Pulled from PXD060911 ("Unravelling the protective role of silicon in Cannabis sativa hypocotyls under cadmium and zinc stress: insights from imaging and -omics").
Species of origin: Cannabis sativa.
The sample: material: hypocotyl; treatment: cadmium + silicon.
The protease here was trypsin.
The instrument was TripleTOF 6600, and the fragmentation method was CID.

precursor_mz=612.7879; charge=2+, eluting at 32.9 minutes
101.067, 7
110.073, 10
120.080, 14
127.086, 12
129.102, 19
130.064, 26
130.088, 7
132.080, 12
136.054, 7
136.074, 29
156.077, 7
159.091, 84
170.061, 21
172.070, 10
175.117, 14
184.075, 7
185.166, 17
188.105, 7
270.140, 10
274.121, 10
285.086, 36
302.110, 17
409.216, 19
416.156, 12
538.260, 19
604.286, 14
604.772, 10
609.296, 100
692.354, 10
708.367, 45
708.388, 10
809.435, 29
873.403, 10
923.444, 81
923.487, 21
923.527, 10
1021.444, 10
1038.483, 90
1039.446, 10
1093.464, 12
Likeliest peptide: WDNTVAEYAR (firm)
PTMs: none
Calculated mass: 1223.5571 Da
Cleavages seen: 8 of 9
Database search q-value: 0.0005
Fragment matches: 136.074 imm Y; 159.091 imm W; 175.117 y1+; 274.121 a2+; 302.110 b2+; 409.216 y3+; 416.156 b3+; 538.260 y4+; 609.296 y5+; 708.367 y6+; 923.444 y8+; 1021.444 y9-NH3+; 1038.483 y9+